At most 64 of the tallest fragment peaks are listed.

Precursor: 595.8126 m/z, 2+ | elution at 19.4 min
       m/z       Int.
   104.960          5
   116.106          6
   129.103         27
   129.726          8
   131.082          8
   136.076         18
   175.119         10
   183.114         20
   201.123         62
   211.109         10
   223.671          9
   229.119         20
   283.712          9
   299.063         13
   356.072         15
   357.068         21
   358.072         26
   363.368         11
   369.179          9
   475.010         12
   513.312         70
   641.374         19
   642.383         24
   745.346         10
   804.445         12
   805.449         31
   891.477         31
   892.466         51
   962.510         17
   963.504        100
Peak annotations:
immonium Y: 136.076
y1+: 175.119
a2+: 201.123
b2-H2O+: 211.109
b2+: 229.119
b4-H2O+: 369.179
y4+: 513.312
y5+: 641.374
y6+: 804.445
y7+: 891.477
y8+: 962.510
Putative peptide: EVASYQPLQR
Confidence in the match: high, 99%
PTMs: none
Formula: C52H83N15O17
Precursor mass error: +1.3 ppm
Bond coverage: 6 of 9
Protein match: tRNA (cytosine(72)-C(5))-methyltransferase NSUN6 (NSUN6, Q8TEA1)
Protein's organism: Homo sapiens
Observed mass: 1189.611 Da
Residues whose order the peaks leave open: E1-V2, P7-Q9

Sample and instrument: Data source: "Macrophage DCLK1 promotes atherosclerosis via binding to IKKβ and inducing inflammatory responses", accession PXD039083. The sample was taken from Homo sapiens. The sample: strain: HEK293T; material: cell lysate immunoprecipitate; genotype: Flag-DCLK1 overexpression; extract: co-immunoprecipitation. Proteins were digested with trypsin. Setup: Q Exactive Plus, HCD.